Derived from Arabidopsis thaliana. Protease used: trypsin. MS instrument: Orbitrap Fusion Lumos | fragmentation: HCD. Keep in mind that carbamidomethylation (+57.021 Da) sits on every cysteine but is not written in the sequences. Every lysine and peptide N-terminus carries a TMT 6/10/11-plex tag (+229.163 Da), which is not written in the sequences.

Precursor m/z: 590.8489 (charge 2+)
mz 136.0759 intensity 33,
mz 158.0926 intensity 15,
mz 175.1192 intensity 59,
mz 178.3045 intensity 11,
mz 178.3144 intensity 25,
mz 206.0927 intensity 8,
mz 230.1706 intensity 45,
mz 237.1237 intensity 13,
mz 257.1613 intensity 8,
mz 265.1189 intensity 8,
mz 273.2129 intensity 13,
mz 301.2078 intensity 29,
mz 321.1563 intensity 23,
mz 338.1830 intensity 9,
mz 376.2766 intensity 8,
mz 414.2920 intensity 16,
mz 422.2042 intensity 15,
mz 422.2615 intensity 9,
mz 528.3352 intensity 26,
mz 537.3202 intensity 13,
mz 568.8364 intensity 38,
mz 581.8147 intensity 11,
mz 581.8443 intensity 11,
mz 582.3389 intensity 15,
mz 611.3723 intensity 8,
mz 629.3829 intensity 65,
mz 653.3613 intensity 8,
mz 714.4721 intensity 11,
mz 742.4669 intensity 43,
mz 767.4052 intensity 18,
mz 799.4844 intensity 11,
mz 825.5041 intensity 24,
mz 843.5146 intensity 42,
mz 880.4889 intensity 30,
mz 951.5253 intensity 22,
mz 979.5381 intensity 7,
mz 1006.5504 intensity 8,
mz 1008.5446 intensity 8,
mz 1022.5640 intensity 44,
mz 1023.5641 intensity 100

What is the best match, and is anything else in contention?
ALNTLTYR
Est. probability: 99%

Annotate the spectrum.
136.0759 imm. Y
158.0926 y1-NH3
175.1192 y1
230.1706 intact tag
237.1237 TY-CO internal
265.1189 TY internal
273.2129 a1
301.2078 b1
321.1563 y2-NH3
338.1830 y2
414.2920 b2
422.2042 y3-NH3
528.3352 b3
581.8443 precursor-H2O++
582.3389 precursor-NH3++
611.3723 b4-H2O
629.3829 b4
653.3613 y5
714.4721 a5
742.4669 b5
767.4052 y6
825.5041 b6-H2O
843.5146 b6
880.4889 y7

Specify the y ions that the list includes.
y1, y2, y5, y6 and y7.

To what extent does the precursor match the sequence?
Calculated m/z 590.8480 implies an error of +1.5 ppm.